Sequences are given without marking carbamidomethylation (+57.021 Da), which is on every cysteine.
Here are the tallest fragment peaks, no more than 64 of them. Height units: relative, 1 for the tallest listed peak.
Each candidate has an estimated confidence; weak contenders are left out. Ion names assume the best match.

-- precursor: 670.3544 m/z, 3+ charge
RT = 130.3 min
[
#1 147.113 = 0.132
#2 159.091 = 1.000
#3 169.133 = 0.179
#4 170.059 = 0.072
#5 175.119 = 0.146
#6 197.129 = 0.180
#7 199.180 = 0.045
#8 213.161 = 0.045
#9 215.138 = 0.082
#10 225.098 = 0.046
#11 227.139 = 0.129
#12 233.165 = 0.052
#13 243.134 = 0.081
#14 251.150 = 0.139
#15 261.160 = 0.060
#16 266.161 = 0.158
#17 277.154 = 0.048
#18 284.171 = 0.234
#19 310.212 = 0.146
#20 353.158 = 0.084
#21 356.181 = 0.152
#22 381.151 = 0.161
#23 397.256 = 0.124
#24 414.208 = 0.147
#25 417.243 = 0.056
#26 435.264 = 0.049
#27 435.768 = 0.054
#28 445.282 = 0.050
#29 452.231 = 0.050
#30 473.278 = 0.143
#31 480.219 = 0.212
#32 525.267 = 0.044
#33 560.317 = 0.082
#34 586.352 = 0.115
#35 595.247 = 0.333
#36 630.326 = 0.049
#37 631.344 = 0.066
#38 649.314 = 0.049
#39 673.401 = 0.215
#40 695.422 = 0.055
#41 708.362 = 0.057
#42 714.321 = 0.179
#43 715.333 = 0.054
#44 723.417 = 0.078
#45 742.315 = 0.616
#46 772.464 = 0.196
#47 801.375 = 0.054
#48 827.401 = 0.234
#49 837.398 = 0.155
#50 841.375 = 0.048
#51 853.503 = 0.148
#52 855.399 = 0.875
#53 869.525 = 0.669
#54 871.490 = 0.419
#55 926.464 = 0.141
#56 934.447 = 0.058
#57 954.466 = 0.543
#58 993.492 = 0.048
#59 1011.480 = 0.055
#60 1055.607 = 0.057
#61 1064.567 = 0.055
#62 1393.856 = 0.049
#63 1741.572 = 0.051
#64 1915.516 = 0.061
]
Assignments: 147.113 (y1); 159.091 (W immonium); 169.133 (int PV-CO); 197.129 (int PV); 213.161 (int IV); 233.165 (int FI-CO); 251.150 (int LH); 261.160 (int FI); 266.161 (y2-H2O); 277.154 (int LY); 284.171 (y2); 310.212 (int PVL); 353.158 (a4); 381.151 (b4); 397.256 (y3); 435.264 (y7(2+)); 473.278 (int PVLY); 480.219 (b5); 560.317 (y4); 595.247 (b6); 673.401 (y5); 714.321 (a7); 723.417 (int PVLYLH); 742.315 (b7); 772.464 (y6); 827.401 (a8); 855.399 (b8); 869.525 (y7); 954.466 (b9); 1055.607 (y8)
Putative peptide: AGDHVDFIVWPVLYLHK - 0.90
Precursor error: -7.8 ppm
Intensity explained: 71%
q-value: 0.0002
Protein: Mitochondria-eating protein (MEDL_28628, A0A8S3S2N4)
Position in protein: 415-431
Taxon: Mytilus edulis
Residues the ladder does not order: A1-H4

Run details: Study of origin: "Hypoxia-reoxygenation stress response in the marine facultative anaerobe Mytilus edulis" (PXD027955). organism=Mytilus edulis. Sample conditions: material: digestive gland mitochondria; extract: phosphoprotein enrichment; treatment: hypoxia-reoxygenation (10 min anoxia, 15 min reoxygenation). The sample was digested using trypsin. Analysis was carried out on Q Exactive.